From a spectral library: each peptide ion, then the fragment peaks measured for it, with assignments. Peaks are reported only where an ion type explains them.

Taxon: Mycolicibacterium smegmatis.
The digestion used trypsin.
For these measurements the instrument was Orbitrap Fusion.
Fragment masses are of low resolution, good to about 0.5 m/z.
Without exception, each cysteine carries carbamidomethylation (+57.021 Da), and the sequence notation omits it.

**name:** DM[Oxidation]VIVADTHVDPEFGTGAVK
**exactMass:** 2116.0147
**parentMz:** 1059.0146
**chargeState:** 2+
        MZ  intensity assignment
================================
    129.18      0.753      y1-18
    147.13      0.772         y1
    235.14      0.571         a2
    246.14      0.382         y2
    263.07      0.713         b2
    362.23      1.000         b3
    374.19      0.251         y4
    475.22      0.429   b4 or y5
    679.22      0.495 y7 or y13^2
    905.46      0.982         y9
    906.46      0.274       y9+i
   1020.47      0.297        y10
END
Probability correct: 99%

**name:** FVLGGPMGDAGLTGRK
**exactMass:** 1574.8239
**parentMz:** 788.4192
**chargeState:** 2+
        MZ  intensity assignment
================================
    129.10      0.425      y1-18
    147.05      0.253         y1
    219.19      1.000         a2
    247.25      0.996         b2
    360.28      0.272   y3 or b3
    461.21      0.290         y4
    474.15      0.245         b5
    551.73      0.387      y11^2
    580.49      0.524      y12^2
    608.85      0.473      y13^2
    631.26      0.293         y6
    665.51      0.768      y14^2
    685.42      0.240 y7-17 or b7-17
    702.41      0.696   b7 or y7
    817.35      0.258         y8
    874.53      0.608         y9
    875.65      0.333       y9+i
   1102.58      0.404        y11
   1159.56      0.364        y12
   1216.63      0.970        y13
   1217.68      0.352      y13+i
   1329.73      0.529        y14
END
Probability correct: 99%

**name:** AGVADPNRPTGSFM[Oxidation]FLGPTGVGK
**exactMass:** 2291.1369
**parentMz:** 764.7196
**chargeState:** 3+
        MZ  intensity assignment
================================
    120.21      0.140 immonium F
    129.18      0.519         b2
    204.14      0.300         y2
    228.12      0.692         b3
    360.31      0.357         y4
    414.25      0.172         b5
    461.18      0.206         y5
    558.27      0.498         y6
    559.35      0.174       y6+i
    615.39      0.820         y7
    616.26      0.381       y7+i
    728.48      0.268         y8
    756.45      0.202      y15^2
    857.51      0.217      y9-18
    875.50      0.264         y9
    876.51      0.186       y9+i
    940.30      1.000      y18^2
   1033.16      0.274      y20^2
   1045.49      0.145      b21^2
END
Probability correct: 99%

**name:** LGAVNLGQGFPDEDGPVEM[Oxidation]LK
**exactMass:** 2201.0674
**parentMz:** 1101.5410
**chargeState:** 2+
        MZ  intensity assignment
================================
    147.22      0.316         y1
    171.13      0.373         b2
    214.15      0.532         a3
    242.21      0.771         b3
    341.17      0.394         b4
    407.28      0.434         y3
    438.31      0.504      b5-17
    455.31      0.608         b5
    536.31      0.315         y4
    568.28      0.315         b6
    725.44      0.961 y13^2 or a8
    789.48      1.000         y7
   1033.66      0.451         y9
   1245.64      0.859        y11
END
Probability correct: 99%

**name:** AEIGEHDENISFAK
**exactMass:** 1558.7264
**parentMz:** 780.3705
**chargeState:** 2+
        MZ  intensity assignment
================================
    120.21      0.579 immonium F
    129.15      0.630      y1-18
    130.08      0.694      y1-17
    147.12      0.869         y1
    173.18      0.674         a2
    200.18      0.289      y2-18
    201.15      1.000         b2
    218.17      0.580         y2
    365.19      0.371         y3
    452.35      0.701         y4
    530.87      0.821       y9^2
    595.23      0.176      y10^2
    609.39      0.236         a6
    623.78      0.334      y11^2
    679.37      0.177         y6
    680.62      0.826      y12^2
    745.02      0.152      y13^2
    752.45      0.202         b7
    808.41      0.385         y7
    923.49      0.632         y8
    924.57      0.262       y8+i
    977.37      0.142      b9-18
    995.59      0.446         b9
   1060.52      0.650         y9
   1108.57      0.325        b10
   1177.51      0.296     b11-18
   1195.42      0.277        b11
   1246.68      0.554        y11
END
Probability correct: 99%